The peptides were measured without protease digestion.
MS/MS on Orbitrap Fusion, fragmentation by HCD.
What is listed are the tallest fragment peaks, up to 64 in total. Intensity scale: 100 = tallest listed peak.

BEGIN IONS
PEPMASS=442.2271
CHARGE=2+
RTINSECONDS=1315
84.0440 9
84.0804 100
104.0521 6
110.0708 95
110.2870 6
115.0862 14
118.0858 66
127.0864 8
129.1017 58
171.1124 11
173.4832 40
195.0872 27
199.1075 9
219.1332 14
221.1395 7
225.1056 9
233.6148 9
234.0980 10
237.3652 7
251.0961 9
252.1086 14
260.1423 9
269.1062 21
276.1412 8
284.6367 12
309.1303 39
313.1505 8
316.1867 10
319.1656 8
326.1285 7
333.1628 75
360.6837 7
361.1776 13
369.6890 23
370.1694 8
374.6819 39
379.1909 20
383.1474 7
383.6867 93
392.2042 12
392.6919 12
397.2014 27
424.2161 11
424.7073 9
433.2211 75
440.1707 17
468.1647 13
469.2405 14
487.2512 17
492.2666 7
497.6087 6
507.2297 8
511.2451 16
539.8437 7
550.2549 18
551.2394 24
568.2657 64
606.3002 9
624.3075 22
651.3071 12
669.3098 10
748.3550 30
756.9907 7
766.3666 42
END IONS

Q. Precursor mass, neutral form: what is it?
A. 882.440 Da, calculated as (m/z − 1.00728) × 2.

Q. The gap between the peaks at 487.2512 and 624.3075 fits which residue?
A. A residue mass of 137.0589, that of histidine (H), matches the observed gap of 137.0563.

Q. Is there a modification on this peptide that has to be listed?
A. No, none to report.

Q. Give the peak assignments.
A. 118.0858 (y1); 219.1332 (y2); 316.1867 (y3); 487.2512 (y6); 624.3075 (y7); 260.1423 (b2); 397.2014 (b3); 511.2451 (b5); 568.2657 (b6); 284.6367 (b6 2+); 333.1628 (b7 2+); 766.3666 (b8); 383.6867 (b8 2+); 469.2405 (y6-H2O); 606.3002 (y7-H2O); 379.1909 (b3-H2O); 550.2549 (b6-H2O); 551.2394 (b6-NH3); 748.3550 (b8-H2O); 374.6819 (b8-H2O 2+); 433.2211 (prec-H2O 2+); 171.1124 (PT-CO internal); 195.0872 (HG internal); 199.1075 (PT internal); 252.1086 (HGG internal); 269.1062 (MH internal); 309.1303 (HGGG internal); 313.1505 (GGPT internal); 326.1285 (MHG internal); 383.1474 (MHGG internal); 84.0804 (immonium K-NH3); 104.0521 (immonium M); 110.0708 (immonium H)

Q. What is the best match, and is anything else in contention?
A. KMHGGGPTV
Match probability: 0.99

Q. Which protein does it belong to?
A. C-1-tetrahydrofolate synthase, cytoplasmic (MTHFD1, P11586), residues 705 to 713.